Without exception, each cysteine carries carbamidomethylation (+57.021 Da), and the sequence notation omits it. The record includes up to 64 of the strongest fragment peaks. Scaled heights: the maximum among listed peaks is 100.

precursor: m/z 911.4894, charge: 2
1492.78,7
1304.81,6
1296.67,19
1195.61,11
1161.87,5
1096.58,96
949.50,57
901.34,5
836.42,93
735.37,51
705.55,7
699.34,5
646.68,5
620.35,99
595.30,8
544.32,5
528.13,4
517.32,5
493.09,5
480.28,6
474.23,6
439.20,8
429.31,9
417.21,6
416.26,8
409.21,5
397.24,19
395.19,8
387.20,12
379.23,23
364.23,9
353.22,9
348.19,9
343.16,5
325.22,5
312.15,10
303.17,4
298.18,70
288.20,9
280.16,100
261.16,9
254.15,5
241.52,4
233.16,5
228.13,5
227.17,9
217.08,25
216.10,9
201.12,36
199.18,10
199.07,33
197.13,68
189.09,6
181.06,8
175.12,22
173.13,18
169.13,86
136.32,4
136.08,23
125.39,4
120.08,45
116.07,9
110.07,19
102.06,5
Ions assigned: y1 at 175.12; y2 at 288.20; y3 at 416.26; y5 at 620.35; y6 at 735.37; y7 at 836.42; y8 at 949.50; y9 at 1096.58; y11 at 1296.67; b2 at 217.08; b2-H2O at 199.07; b3-H2O at 312.15; b4-H2O at 409.21; a1 at 102.06; a2 at 189.09; int PV-CO at 169.13; int SI-CO at 173.13; int PV at 197.13; int SI at 201.12; int FL-CO at 233.16; int FL at 261.16; int SIP-H2O at 280.16; int SIP at 298.18; int TVF at 348.19; int SIPV at 397.24; immonium F at 120.08
What it could be:
#1 ESIPVTVFLTN(deam)GFQIR: 0.99
PTMs: deamidation on N11
Formula: C84H132N20O25
Monoisotopic mass: 1820.9673 Da
Precursor error: -1.6 ppm
Backbone bonds with an ion: 10 of 15

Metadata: The proteins underwent trypsin digestion. The instrument used was Q Exactive. Processing: isotope clusters collapsed and converted to charge 1; other peaks left as measured.